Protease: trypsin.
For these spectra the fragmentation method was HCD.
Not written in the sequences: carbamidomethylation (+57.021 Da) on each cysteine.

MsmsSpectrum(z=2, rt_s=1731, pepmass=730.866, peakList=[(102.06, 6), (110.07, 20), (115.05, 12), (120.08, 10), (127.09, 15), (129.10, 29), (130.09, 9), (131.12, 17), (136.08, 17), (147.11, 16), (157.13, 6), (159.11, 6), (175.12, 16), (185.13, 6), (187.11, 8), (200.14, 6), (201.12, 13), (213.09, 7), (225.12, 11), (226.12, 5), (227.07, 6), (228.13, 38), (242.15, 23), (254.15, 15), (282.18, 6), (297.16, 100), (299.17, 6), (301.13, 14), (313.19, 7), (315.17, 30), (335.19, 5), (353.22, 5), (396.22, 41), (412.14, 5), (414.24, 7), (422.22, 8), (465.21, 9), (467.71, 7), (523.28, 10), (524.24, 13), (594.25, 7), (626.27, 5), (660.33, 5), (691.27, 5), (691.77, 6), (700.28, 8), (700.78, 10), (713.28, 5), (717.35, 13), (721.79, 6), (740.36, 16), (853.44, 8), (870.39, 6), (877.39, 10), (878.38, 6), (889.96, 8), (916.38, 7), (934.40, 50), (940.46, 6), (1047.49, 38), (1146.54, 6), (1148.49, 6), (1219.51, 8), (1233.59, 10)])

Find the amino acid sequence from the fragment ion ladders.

The precursor is at m/z 730.866, its charge is 2+, and its neutral mass is 1459.717 Da.

The y series is read from the C-terminus and starts from water plus a proton (19.018):
y1 147.11: +128.09 = K
y3 335.19: +188.08 = maybe G + M, or S + T; order not shown
y4 422.22: +87.03 = S
y5 523.28: +101.06 = T
y6 660.33: +137.05 = H
y7 717.35: +57.02 = G
y8 877.39: +160.04 = C(+57.02)
y9 934.40: +57.01 = G
y10 1047.49: +113.09 = L/I
y12 1233.59: +186.10 = maybe S + V; order not shown
From the final y ion to the whole peptide (MH+): 227.13 = maybe A + R, or L/I + N, or Q + V; order not shown

b series (read from the N-terminus; start 1.007, a proton):
b(n) 115.05: +114.04 = perhaps N, or G + G
b(n) 228.13: +113.08 = L/I
b(n) 315.17: +87.04 = S
b(n) 414.24: +99.07 = V

From these steps alone: [114.04 Da]LSVLGCGHTS[188.08 Da]K. L = Leu or Ile.

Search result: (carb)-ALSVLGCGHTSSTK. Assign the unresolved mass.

114.04 Da is (carb)-A, whose residues add up to 114.043.
188.08 Da is ST, whose residues add up to 188.080.
The whole peptide comes to 1459.709 Da, against 1459.717 measured.

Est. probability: 90%
Interpreted peaks: b3-H2O at 297.16 | y9 at 934.40 | b4-H2O at 396.22 | y10 at 1047.49 | b2 at 228.13 | b3 at 315.17 | y1-H2O at 129.10 | imm H at 110.07 | y1 at 147.11 | int(LS) at 201.12 | y7 at 717.35 | y10^2+ at 524.24 | b1 at 115.05 | y8 at 877.39 | y5 at 523.28 | y12 at 1233.59 | y1-NH3 at 130.09 | int(SV) at 187.11 | y4 at 422.22 | y9^2+ at 467.71 | b4 at 414.24 | a2 at 200.14 | int(SV-CO) at 159.11 | y6 at 660.33 | y3 at 335.19 | int(GCGH) at 412.14